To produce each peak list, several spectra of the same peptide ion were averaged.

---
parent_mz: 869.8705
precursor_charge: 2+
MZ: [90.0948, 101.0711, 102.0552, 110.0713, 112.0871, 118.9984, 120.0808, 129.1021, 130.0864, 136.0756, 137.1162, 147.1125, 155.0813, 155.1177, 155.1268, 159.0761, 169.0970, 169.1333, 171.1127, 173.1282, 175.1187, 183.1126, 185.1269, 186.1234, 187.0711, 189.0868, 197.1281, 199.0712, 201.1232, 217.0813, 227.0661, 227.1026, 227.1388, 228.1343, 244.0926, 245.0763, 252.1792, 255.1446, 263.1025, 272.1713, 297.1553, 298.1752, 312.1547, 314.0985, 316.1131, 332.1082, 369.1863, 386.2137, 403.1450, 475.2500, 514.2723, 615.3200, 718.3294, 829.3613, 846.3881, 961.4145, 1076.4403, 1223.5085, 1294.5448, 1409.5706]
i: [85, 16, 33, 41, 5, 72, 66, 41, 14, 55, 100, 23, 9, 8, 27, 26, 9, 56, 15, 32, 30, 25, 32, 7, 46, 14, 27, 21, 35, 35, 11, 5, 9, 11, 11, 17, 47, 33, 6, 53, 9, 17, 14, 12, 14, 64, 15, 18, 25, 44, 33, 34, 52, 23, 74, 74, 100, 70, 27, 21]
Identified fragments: 175.12: y1 +R, 272.17: y2 +P, 386.21: y3 +N, 514.27: y5 +GA, 615.32: y6 +T, 718.33: y7 +C, 846.39: y8 +Q, 961.41: y9 +D, 1076.44: y10 +D, 1223.51: y11 +F, 1294.54: y12 +A, 1409.57: y13 +D, 201.12: b2 +LS, 255.14: y2-NH3, 369.19: y3-NH3, 829.36: y8-NH3, 183.11: b2-H2O, 312.15: b3-H2O, 173.13: a2, 159.08: int. TG, 187.07: int. DA, 189.09: int. SE-CO, 199.07: int. SE-H2O, 217.08: int. SE, 227.07: int. ED-H2O, 244.09: int. DQ, 245.08: int. ED, 263.10: int. FD, 314.10: int. SED-H2O, 316.11: int. EDA, 332.11: int. SED, 403.15: int. SEDA, 101.07: immonium Q, 102.06: immonium E, 112.09: immonium R-NH3, 120.08: immonium F
First choice: LSEDAFDDQCTGANPR (very strong, 99%)
Modified residues: none | Monoisotopic mass: 1737.7264 Da | Matched intensity: 61% | From protein: Bifunctional aldehyde-alcohol dehydrogenase AdhE (adhE, P0A9Q7) | Position in protein: 832-847 | Taxon: Escherichia coli | Residues the ladder does not order: L1-S2, G12-A13

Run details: The sample material stems from Escherichia coli. Peptide fragmentation: HCD.